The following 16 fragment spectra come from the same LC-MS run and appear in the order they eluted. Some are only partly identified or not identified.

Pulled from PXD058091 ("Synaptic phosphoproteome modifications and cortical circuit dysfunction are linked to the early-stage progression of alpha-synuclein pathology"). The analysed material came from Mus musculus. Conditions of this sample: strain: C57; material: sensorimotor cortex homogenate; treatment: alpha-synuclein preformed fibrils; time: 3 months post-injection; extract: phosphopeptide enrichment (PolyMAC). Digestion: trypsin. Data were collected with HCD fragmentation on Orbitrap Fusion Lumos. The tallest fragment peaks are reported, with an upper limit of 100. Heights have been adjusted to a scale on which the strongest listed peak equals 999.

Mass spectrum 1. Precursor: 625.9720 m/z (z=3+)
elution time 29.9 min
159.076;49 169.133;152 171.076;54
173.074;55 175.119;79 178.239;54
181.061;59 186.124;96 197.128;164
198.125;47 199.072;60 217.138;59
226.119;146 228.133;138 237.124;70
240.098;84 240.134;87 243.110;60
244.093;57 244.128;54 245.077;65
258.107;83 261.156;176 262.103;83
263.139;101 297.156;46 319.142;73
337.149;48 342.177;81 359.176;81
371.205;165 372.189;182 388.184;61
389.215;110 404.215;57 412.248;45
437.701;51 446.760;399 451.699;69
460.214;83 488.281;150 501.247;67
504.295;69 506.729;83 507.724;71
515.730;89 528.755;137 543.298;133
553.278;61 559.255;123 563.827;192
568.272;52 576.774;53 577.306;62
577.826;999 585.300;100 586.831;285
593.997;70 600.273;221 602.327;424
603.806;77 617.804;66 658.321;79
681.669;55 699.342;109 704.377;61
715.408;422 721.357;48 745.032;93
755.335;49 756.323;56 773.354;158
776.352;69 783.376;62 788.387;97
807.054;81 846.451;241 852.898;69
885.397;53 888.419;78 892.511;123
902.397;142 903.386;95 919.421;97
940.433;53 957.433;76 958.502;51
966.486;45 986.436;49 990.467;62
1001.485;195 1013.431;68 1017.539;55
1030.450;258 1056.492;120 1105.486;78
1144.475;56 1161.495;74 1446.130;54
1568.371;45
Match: ADFLTLPGGETETHSSGR at M+1 [long shot, 25%] or none of these [likely, 75%]
Matched peaks: 159.076 a2 | 175.119 y1 | 437.701 y8²⁺ | 559.255 y11²⁺ | 755.335 y7-H2O | 756.323 y7-NH3 | 773.354 y7 | 986.436 y9-NH3 | 1001.485 b10

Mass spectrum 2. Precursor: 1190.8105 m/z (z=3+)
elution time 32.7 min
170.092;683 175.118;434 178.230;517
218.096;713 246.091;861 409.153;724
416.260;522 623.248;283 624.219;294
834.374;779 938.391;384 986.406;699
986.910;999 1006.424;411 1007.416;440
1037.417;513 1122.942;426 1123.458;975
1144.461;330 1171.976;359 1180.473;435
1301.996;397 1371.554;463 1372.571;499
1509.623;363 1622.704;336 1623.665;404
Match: NMYSGGENVQMNGDTPHDGGHGGGGHGDC[Carbamidomethyl]EELQ[Deamidated]R [toss-up, 40%] or none of these [toss-up, 60%]
Matched peaks: 175.118 y1 | 218.096 a2 | 246.091 b2 | 409.153 b3 | 938.391 y18²⁺ | 986.910 y19²⁺ | 1007.416 y8 | 1037.417 y20²⁺ | 1123.458 y22²⁺ | 1144.461 y9 | 1171.976 y23-NH3²⁺ | 1180.473 y23²⁺ | 1301.996 b27-H2O²⁺ | 1372.571 y13 | 1509.623 y14 | 1623.665 y16

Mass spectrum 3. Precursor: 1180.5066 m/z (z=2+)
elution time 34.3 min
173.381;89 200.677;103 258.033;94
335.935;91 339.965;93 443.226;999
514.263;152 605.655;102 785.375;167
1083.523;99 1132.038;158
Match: SES[Phospho]PTC[Carbamidomethyl]KSC[Carbamidomethyl]KSELPSSAPGGGGV at M+1 [long shot, 25%] or SESPTC[Carbamidomethyl]KSC[Carbamidomethyl]KS[Phospho]ELPSSAPGGGGV at M+1 [long shot, 10%] or S[Phospho]ESPTC[Carbamidomethyl]KSC[Carbamidomethyl]KSELPSSAPGGGGV at M+1 [long shot, 10%] or SESPTC[Carbamidomethyl]KS[Phospho]C[Carbamidomethyl]KSELPSSAPGGGGV at M+1 [long shot, 10%] or none of these [toss-up, 45%]
The doubt is over which residue is modified.
Matched peaks, assuming the first: 443.226 y6 | 514.263 y7 | 785.375 y10

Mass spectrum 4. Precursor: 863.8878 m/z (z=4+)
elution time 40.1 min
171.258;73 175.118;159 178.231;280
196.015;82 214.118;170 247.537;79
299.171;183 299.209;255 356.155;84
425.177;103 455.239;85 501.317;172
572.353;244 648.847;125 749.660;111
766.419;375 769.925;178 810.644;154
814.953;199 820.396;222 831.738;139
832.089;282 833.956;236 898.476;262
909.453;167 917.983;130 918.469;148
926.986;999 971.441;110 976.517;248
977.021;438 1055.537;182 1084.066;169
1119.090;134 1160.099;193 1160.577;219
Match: VGGLAS[Phospho]GTGS[Phospho]ATS[Phospho]GGTVGEQSRPGAQEQLATKPR [long shot, 20%] or VGGLAS[Phospho]GTGS[Phospho]AT[Phospho]SGGTVGEQSRPGAQEQLATKPR [long shot, 10%] or VGGLAS[Phospho]GT[Phospho]GSATS[Phospho]GGTVGEQSRPGAQEQLATKPR [long shot, 10%] or VGGLAS[Phospho]GT[Phospho]GS[Phospho]ATSGGTVGEQSRPGAQEQLATKPR [long shot, 10%] or none of these [toss-up, 50%]
The doubt is over which residue is modified.
Matched peaks, assuming the first: 175.118 y1 | 214.118 b3 | 299.171 internal GGLA | 501.317 y4 | 572.353 y5 | 769.925 y14²⁺ | 833.956 y15²⁺ | 898.476 y16²⁺ | 917.983 y17-H2O²⁺ | 918.469 y17-NH3²⁺ | 926.986 y17²⁺ | 976.517 y18²⁺ | 977.021 y18²⁺ M+1 | 1084.066 y21²⁺

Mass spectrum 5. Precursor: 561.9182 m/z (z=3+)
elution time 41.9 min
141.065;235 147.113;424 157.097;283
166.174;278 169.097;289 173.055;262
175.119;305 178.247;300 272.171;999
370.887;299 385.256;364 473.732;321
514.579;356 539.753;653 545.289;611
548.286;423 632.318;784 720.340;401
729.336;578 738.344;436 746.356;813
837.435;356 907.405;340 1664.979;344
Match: LMHSSS[Phospho]LTNSC[Carbamidomethyl]IPR at M+1 [long shot, 35%] or LMHS[Phospho]SSLTNSC[Carbamidomethyl]IPR at M+1 [long shot, 25%] or LMHSS[Phospho]SLTNSC[Carbamidomethyl]IPR at M+1 [long shot, 20%] or LMHSSSLT[Phospho]NSC[Carbamidomethyl]IPR at M+1 [long shot, 5%]
The doubt is over which residue is modified.
Matched peaks, assuming the first: 175.119 y1 | 272.171 y2 | 385.256 y3 | 545.289 y4 | 632.318 y5 | 729.336 y6-NH3 | 746.356 y6

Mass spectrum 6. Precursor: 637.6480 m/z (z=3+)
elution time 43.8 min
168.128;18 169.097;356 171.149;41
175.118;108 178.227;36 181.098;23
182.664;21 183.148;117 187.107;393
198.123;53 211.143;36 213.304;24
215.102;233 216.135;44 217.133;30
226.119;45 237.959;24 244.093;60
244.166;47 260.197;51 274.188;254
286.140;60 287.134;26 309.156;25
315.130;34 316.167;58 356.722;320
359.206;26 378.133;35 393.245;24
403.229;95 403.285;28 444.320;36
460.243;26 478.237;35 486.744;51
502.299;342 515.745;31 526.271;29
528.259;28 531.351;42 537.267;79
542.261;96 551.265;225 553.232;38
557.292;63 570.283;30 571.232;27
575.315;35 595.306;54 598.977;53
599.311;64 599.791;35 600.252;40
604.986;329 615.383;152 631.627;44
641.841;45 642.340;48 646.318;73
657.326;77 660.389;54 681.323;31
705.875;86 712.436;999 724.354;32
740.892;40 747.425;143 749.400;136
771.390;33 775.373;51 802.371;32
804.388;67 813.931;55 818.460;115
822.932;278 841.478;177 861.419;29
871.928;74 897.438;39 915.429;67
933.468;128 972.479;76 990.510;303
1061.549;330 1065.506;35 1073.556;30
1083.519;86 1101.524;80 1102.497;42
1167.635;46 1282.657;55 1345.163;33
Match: no peptide assigned

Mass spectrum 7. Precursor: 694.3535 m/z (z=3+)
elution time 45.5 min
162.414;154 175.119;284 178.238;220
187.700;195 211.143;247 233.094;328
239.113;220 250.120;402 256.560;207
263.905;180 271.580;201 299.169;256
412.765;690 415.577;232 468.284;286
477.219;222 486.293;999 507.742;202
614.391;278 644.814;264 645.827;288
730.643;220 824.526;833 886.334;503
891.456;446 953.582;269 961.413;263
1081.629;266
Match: NYKSS[Phospho]PEIQEPIKPLEK at M+1 [long shot, 35%] or NY[Phospho]KSSPEIQEPIKPLEK at M+1 [long shot, 35%] or NYKS[Phospho]SPEIQEPIKPLEK at M+1 [long shot, 15%]
The doubt is over which residue is modified.
Matched peaks, assuming the first: 211.143 internal PI | 250.120 a2 | 412.765 y7²⁺ | 468.284 y4-H2O | 486.293 y4 | 614.391 y5 | 824.526 y7 | 886.334 b7 | 953.582 y8 | 1081.629 y9

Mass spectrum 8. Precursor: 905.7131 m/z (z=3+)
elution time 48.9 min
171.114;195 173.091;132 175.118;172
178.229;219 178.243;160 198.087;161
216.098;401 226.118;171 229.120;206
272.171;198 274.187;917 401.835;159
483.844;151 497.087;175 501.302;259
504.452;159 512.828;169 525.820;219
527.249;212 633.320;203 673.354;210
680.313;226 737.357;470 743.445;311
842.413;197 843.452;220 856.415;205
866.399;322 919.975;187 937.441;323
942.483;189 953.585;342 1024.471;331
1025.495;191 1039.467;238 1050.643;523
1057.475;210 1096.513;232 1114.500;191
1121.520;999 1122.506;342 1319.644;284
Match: QSLGES[Phospho]PRTLS[Phospho]PT[Phospho]PSAEGYQDVR [toss-up, 40%] or QS[Phospho]LGES[Phospho]PRTLS[Phospho]PTPSAEGYQDVR [long shot, 10%] or QSLGES[Phospho]PRT[Phospho]LS[Phospho]PTPSAEGYQDVR [long shot, 10%] or QS[Phospho]LGESPRTLS[Phospho]PT[Phospho]PSAEGYQDVR [long shot, 5%] or none of these [long shot, 35%]
The doubt is over which residue is modified.
Matched peaks, assuming the first: 175.118 y1 | 198.087 b2-H2O | 216.098 b2 | 274.187 y2 | 737.357 y6 | 866.399 y7 | 937.441 y8 | 1024.471 y9 | 1121.520 y10

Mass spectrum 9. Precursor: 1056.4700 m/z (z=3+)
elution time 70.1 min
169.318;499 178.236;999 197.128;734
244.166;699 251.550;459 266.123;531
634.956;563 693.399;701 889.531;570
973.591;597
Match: LTESM[Oxidation]TNVLEGDSMDQDVES[Phospho]PVAIHQPK at M+1 [long shot, 20%] or LT[Phospho]ESM[Oxidation]TNVLEGDSMDQDVESPVAIHQPK at M+1 [long shot, 15%] or LT[Phospho]ESMTNVLEGDSM[Oxidation]DQDVESPVAIHQPK at M+1 [long shot, 10%] or none of these [toss-up, 55%]
The doubt is over which residue is modified.
Matched peaks, assuming the first: 197.128 b2-H2O | 244.166 y2 | 266.123 internal HQ | 693.399 y6 | 889.531 y8

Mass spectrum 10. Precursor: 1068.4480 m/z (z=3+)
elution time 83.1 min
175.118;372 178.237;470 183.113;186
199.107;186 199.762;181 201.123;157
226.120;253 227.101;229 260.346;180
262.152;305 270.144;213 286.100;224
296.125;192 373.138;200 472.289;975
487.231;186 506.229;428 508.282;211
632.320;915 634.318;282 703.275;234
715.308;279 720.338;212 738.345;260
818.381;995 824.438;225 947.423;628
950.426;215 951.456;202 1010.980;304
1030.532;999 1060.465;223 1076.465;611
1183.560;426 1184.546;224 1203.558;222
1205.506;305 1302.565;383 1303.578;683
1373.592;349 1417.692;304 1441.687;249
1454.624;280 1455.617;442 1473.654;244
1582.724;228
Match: ISSESFSSLSSDYLETS[Phospho]PEEEGEC[Carbamidomethyl]PLSR at M+1 [toss-up, 50%] or ISSESFSSLSSDYLET[Phospho]SPEEEGEC[Carbamidomethyl]PLSR at M+1 [long shot, 10%] or ISS[Phospho]ESFSSLSSDYLETSPEEEGEC[Carbamidomethyl]PLSR at M+1 [long shot, 5%] or ISSES[Phospho]FSSLSSDYLETSPEEEGEC[Carbamidomethyl]PLSR at M+1 [long shot, 5%] or none of these [long shot, 30%]
The doubt is over which residue is modified.
Matched peaks, assuming the first: 175.118 y1 | 183.113 b2-H2O | 201.123 b2 | 262.152 y2 | 270.144 b3-H2O | 472.289 y4 | 632.320 y5 | 818.381 y7 | 947.423 y8 | 1076.465 y9 | 1205.506 y10 | 1302.565 y11 | 1303.578 y11 M+1

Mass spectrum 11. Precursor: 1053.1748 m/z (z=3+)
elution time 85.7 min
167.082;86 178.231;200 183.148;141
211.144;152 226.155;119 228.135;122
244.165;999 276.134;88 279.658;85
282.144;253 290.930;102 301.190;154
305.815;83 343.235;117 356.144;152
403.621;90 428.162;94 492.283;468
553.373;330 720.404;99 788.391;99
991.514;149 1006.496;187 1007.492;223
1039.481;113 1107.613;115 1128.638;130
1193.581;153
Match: VQPPS[Phospho]PLPSSIDSNSSPEEATQFQPIVPK at M+1 [long shot, 20%] or VQPPSPLPSSIDSNSS[Phospho]PEEATQFQPIVPK at M+1 [long shot, 15%] or VQPPS[Phospho]PLPSSIDSN[Deamidated]SSPEEATQFQPIVPK [long shot, 5%] or VQPPSPLPSSIDSNS[Phospho]SPEEATQFQPIVPK at M+1 [long shot, 5%] or none of these [toss-up, 55%]
Matched peaks, assuming the first: 226.155 y2-H2O | 228.135 b2 | 244.165 y2 | 343.235 y3 | 356.144 internal PEE | 553.373 y5 | 1128.638 y10

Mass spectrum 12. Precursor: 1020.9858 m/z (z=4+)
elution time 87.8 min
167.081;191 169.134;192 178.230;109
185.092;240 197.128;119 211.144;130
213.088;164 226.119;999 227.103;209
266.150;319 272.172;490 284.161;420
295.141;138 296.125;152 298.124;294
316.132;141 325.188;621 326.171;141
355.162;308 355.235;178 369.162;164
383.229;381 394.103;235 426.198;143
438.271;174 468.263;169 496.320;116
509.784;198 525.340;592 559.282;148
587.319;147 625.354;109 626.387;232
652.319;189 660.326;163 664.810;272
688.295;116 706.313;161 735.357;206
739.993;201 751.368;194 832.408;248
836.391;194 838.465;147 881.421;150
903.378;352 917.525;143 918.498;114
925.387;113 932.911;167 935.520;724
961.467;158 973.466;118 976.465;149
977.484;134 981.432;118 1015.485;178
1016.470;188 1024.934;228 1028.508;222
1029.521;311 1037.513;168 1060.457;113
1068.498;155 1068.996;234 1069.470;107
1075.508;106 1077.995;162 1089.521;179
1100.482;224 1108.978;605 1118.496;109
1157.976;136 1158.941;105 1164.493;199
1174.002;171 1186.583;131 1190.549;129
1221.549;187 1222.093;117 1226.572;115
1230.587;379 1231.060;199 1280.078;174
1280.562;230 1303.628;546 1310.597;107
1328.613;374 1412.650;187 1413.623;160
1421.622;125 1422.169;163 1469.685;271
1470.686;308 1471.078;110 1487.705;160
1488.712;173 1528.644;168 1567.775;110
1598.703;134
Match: IPQEPRPSPEGDPS[Phospho]PPPPPTPMSALVPDT[Phospho]PPDTPPALK at M+1 [toss-up, 40%] or IPQEPRPSPEGDPSPPPPPT[Phospho]PMSALVPDT[Phospho]PPDTPPALK at M+1 [long shot, 30%] or IPQEPRPSPEGDPSPPPPPTPMS[Phospho]ALVPDT[Phospho]PPDTPPALK at M+1 [long shot, 20%]
The doubt is over which residue is modified.
Matched peaks, assuming the first: 211.144 b2 | 266.150 internal PPA | 298.124 internal PMS-H2O | 316.132 internal PMS | 355.162 internal PQE | 394.103 internal PDT[Phospho] | 468.263 y9²⁺ | 509.784 y10-H3PO4²⁺ | 525.340 y5 | 587.319 internal PPPPPT | 626.387 y6 | 652.319 b12²⁺ | 664.810 y12²⁺ | 735.357 b14-H3PO4²⁺ | 832.408 b16-H3PO4²⁺ | 838.465 y8 | 918.498 y9-NH3 | 935.520 y9 | 1016.470 precursor-NH3⁴⁺ | 1028.508 b20-H3PO4²⁺ | 1068.498 b20-H2O²⁺ | 1068.996 b20-H2O²⁺ M+1 | 1303.628 b12 | 1310.597 y12-H2O | 1328.613 y12

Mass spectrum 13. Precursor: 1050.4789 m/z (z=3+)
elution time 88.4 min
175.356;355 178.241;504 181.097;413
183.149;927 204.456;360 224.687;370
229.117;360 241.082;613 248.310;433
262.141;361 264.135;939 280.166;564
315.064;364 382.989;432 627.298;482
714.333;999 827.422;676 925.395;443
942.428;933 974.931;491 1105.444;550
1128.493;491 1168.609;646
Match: EQTT[Phospho]PSEEEQPISVNAC[Carbamidomethyl]LIDISYSETK at M+1 [long shot, 25%] or EQTTPSEEEQPIS[Phospho]VNAC[Carbamidomethyl]LIDISYSETK at M+1 [long shot, 15%] or EQTTPS[Phospho]EEEQPISVNAC[Carbamidomethyl]LIDISYSETK at M+1 [long shot, 10%] or EQT[Phospho]TPSEEEQPISVNAC[Carbamidomethyl]LIDISYSETK at M+1 [long shot, 5%] or none of these [toss-up, 45%]
The doubt is over which residue is modified.
Matched peaks, assuming the first: 241.082 b2-NH3 | 627.298 y5 | 714.333 y6 | 827.422 y7 | 942.428 y8 | 1168.609 y10

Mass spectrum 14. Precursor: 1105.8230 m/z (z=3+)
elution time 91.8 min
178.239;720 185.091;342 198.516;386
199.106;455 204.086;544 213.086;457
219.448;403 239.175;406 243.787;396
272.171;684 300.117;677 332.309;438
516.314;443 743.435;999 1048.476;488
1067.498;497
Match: SPDLGEY[Phospho]DPLTQADSDESEDDLVLNLQQK at M+1 [long shot, 25%] or SPDLGEYDPLTQADSDES[Phospho]EDDLVLNLQQK at M+1 [long shot, 15%] or SPDLGEYDPLTQADS[Phospho]DESEDDLVLNLQQK at M+1 [long shot, 10%] or SPDLGEYDPLT[Phospho]QADSDESEDDLVLNLQQK at M+1 [long shot, 5%] or none of these [toss-up, 45%]
The doubt is over which residue is modified.
Matched peaks, assuming the first: 185.091 b2 | 300.117 b3 | 516.314 y4 | 743.435 y6

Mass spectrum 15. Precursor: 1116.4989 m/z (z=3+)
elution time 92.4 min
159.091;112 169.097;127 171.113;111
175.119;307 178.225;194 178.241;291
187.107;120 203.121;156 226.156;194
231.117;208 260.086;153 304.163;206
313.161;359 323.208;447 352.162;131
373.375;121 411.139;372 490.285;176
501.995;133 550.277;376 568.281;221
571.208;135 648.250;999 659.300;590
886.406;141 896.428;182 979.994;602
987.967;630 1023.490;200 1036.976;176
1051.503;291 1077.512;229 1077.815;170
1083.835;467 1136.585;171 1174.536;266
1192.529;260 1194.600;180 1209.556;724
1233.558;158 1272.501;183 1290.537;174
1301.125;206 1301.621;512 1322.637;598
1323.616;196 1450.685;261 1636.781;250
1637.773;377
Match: SRS[Phospho]PGT[Phospho]PAGEGSGSPPKWQIGEQEFEALMR at M+1 [long shot, 35%] or SRS[Phospho]PGTPAGEGSGS[Phospho]PPKWQIGEQEFEALMR at M+1 [long shot, 30%] or S[Phospho]RSPGT[Phospho]PAGEGSGSPPKWQIGEQEFEALMR at M+1 [long shot, 10%] or SRS[Phospho]PGTPAGEGS[Phospho]GSPPKWQIGEQEFEALMR at M+1 [long shot, 5%] or none of these [long shot, 20%]
The doubt is over which residue is modified.
Matched peaks, assuming the first: 159.091 W immonium | 175.119 y1 | 313.161 b3-H3PO4 | 323.208 internal PPK | 411.139 b3 | 490.285 y4 | 648.250 b6-H3PO4 | 979.994 y16²⁺ | 1023.490 y8 | 1192.529 y10-NH3 | 1209.556 y10 | 1301.125 y24²⁺ | 1301.621 y24²⁺ M+1 | 1322.637 y11 | 1450.685 y12 | 1636.781 y13 | 1637.773 y13 M+1

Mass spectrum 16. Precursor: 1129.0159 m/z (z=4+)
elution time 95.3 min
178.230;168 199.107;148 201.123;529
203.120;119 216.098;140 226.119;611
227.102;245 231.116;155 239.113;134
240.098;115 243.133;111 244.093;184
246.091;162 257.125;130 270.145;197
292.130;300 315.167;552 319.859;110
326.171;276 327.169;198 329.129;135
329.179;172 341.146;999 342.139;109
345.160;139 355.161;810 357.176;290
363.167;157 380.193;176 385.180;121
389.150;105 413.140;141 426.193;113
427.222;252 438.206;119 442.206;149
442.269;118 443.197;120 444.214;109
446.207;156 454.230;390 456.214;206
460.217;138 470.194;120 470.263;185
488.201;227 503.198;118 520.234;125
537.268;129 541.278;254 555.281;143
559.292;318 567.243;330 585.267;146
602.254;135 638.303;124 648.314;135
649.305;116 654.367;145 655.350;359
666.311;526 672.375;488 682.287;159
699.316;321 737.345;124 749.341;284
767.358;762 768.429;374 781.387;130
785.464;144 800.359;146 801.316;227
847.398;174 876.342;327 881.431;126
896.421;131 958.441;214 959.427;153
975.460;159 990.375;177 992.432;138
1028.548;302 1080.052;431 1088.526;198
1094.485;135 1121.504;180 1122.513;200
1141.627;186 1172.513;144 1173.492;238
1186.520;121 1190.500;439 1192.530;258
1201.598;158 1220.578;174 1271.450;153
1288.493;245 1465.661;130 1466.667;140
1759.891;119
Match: VMNTLLIQDIYQQQAPQDPEVTPQEVMNPTSSDC[Carbamidomethyl]VENS[Phospho]L at M+1 [very likely, 85%] or none of these [long shot, 15%]
Matched peaks: 201.123 y2-H3PO4 | 203.120 a2 | 231.116 b2 | 315.167 y3-H3PO4 | 326.171 internal PEV | 327.169 internal TPQ | 341.146 internal PQD | 345.160 b3 | 355.161 internal PQE | 357.176 internal IQD | 385.180 internal QQQ | 389.150 internal C[Carbamidomethyl]VE | 413.140 y3 | 427.222 internal PEVT | 442.269 internal NTLL | 444.214 y4-H3PO4 | 446.207 b4 | 454.230 internal PQEV | 470.263 internal LIQD | 488.201 internal PTSSD | 541.278 b5-H2O | 559.292 b5 | 567.243 internal PQDPE | 585.267 internal PQEVM | 654.367 b6-H2O | 655.350 b6-NH3 | 666.311 internal PQDPEV | 672.375 b6 | 699.316 internal PQEVMN | 768.429 b7-NH3 | 785.464 b7 | 1028.548 b9 | 1141.627 b10 | 1190.500 y11-H3PO4 | 1271.450 y11-NH3 | 1288.493 y11 | 1759.891 b15